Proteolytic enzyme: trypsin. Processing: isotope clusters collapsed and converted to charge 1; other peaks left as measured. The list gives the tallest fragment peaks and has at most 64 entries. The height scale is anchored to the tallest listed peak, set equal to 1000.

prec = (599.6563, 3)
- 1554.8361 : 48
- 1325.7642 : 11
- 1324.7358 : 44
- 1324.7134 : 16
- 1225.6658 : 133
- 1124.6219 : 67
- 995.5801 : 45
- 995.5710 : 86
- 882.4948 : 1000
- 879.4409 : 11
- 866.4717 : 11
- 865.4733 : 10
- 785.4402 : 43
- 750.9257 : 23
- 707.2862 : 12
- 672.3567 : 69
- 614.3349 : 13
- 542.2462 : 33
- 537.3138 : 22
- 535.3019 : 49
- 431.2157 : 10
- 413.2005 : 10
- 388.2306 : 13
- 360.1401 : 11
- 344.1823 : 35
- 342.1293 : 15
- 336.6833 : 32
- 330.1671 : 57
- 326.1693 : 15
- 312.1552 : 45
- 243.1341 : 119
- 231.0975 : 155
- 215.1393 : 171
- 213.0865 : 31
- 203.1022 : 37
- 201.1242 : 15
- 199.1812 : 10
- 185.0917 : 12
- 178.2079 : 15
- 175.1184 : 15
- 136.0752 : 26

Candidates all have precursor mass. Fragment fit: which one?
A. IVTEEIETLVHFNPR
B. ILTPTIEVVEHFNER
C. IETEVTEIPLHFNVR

Best fit: C

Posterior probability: 99%
Identified fragments: 175.12 = y1, 388.23 = y3, 535.30 = y4, 672.36 = y5, 336.68 = y5^2+, 785.44 = y6, 882.49 = y7, 995.58 = y8, 1124.62 = y9, 1225.67 = y10, 1324.74 = y11, 1554.84 = y13, 243.13 = b2, 344.18 = b3, 865.47 = y7-NH3, 326.17 = b3-H2O, 215.14 = a2, 201.12 = internal-VT, 203.10 = internal-ET-CO, 213.09 = internal-ET-H2O, 231.10 = internal-ET, 312.16 = internal-TEV-H2O, 330.17 = internal-TEV, 342.13 = internal-ETE-H2O, 360.14 = internal-ETE, 431.22 = internal-TEVT, 866.47 = y7-NH3 13C